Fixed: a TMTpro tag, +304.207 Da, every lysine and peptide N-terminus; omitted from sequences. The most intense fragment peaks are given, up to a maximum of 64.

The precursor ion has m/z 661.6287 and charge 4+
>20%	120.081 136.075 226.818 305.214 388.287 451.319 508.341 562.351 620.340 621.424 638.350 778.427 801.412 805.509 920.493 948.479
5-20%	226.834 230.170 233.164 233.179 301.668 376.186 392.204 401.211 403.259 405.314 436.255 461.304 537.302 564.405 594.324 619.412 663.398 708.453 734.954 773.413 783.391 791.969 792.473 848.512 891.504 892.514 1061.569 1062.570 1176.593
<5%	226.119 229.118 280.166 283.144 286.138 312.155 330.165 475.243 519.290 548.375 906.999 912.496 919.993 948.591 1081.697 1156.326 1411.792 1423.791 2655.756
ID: MTTYFLDTEKPSLGK
Estimated confidence: 99%
PTMs: only the fixed ones; Elemental formula: C102[13C]21H198N20[15N]6O34S; Precursor mass error: +1.7 ppm; Explained intensity: 73%; Backbone bonds with an ion: 13 of 14; From protein: FecR protein domain-containing protein (Bd1118, Q6MNW2); Protein positions: 360-374; Residues the ladder does not order: T8-E9
Assignments:
- 120.081: F immonium
- 136.075: Y immonium
- 229.118: int LD
- 305.214: cleaved tag
- 312.155: int LDT-18
- 330.165: int LDT
- 376.186: int FLD
- 403.259: y(5)^2
- 436.255: b(1)
- 451.319: y(1)
- 508.341: y(2)
- 519.290: b(2)-18
- 537.302: b(2)
- 562.351: int EK
- 619.412: y(6)^2
- 620.340: b(3)-18
- 621.424: y(3)
- 638.350: b(3)
- 663.398: int TEK
- 708.453: y(4)
- 773.413: a(4)
- 778.427: int DTEK
- 791.969: y(9)^2
- 792.473: y(9)^2+i
- 801.412: b(4)
- 805.509: y(5)
- 848.512: y(10)^2
- 919.993: b(10)^2
- 948.479: b(5)
- 1061.569: b(6)
- 1062.570: b(6)+i
- 1176.593: b(7)

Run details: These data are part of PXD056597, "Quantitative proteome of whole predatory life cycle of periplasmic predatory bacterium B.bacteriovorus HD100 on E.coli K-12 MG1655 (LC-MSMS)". Species: Bdellovibrio bacteriovorus HD100. Conditions of this sample: strain: HD100 and K-12 MG1655; material: cell pellet; genotype: wild type; medium: Ca/HEPES buffer. The digestion used trypsin. The experiment used Orbitrap Fusion Lumos as its mass spectrometer.